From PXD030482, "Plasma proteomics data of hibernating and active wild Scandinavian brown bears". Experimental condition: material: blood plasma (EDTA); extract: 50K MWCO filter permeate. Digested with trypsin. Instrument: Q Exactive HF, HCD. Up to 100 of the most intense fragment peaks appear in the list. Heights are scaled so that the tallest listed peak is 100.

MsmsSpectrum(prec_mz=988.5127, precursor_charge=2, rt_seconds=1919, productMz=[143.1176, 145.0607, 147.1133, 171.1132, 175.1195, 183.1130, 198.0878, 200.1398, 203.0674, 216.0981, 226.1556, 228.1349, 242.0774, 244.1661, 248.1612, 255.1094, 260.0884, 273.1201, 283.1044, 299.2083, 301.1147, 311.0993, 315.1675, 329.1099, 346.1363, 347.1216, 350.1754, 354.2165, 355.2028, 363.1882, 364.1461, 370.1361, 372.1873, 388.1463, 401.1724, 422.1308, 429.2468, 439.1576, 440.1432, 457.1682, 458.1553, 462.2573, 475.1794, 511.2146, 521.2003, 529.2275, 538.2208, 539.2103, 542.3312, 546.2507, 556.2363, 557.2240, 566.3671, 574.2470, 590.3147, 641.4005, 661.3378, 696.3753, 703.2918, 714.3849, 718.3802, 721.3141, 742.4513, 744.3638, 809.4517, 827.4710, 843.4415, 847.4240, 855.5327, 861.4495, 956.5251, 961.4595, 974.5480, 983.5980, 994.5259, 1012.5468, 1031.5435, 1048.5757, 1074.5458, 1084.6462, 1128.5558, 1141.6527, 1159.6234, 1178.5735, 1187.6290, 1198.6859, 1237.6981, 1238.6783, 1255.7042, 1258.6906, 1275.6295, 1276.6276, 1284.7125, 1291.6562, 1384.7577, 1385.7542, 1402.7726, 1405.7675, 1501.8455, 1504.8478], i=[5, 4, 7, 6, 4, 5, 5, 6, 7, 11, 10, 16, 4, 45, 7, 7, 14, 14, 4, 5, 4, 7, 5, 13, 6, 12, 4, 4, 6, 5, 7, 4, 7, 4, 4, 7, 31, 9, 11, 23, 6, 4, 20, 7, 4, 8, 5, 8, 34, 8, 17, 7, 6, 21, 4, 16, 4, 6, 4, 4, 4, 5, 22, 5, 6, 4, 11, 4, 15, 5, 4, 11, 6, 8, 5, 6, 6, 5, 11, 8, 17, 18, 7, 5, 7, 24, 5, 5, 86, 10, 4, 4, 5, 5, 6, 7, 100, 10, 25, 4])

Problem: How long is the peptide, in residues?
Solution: 18 residues long.

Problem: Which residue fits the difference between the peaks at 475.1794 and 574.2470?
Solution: They sit 99.0676 apart, and that matches valine (V) (residue mass 99.0684).

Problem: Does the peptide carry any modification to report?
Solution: Yes. Mods: carbamidomethylation on C2.

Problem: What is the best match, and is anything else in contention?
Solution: QC(+57.02)WVFGGGTQLTVLGQPK (prob. 0.99)

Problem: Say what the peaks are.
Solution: {"1402.7726": "y14", "1255.7042": "y13", "244.1661": "y2", "542.3312": "y5", "429.2468": "y4", "1501.8455": "y15", "1198.6859": "y12", "457.1682": "b3-H2O", "742.4513": "y7", "574.2470": "b4", "475.1794": "b3", "1141.6527": "y11", "556.2363": "b4-H2O", "641.4005": "y6", "855.5327": "y8", "273.1201": "internal-GGGT", "216.0981": "internal-GGT", "226.1556": "y2-H2O", "546.2507": "a4", "983.5980": "y9", "1084.6462": "y10", "147.1133": "y1", "1385.7542": "y14-NH3", "557.2240": "b4-NH3", "171.1132": "internal-LG", "458.1553": "b3-NH3", "1384.7577": "y14-H2O", "355.2028": "y3-NH3", "198.0878": "internal-GGT-H2O", "143.1176": "internal-LG-CO", "1237.6981": "y13-H2O", "721.3141": "b5", "1238.6783": "y13-NH3", "354.2165": "y3-H2O"}

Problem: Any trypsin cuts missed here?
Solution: Count: 0.

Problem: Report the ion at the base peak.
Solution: m/z 1402.7726 is due to y14, that is, the last 14 residues (FGGGTQLTVLGQPK), charge 1+.

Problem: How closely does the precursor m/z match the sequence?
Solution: The calculated m/z is 988.5066, so the error is +6.2 ppm.

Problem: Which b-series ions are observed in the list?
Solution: b3, b4 and b5.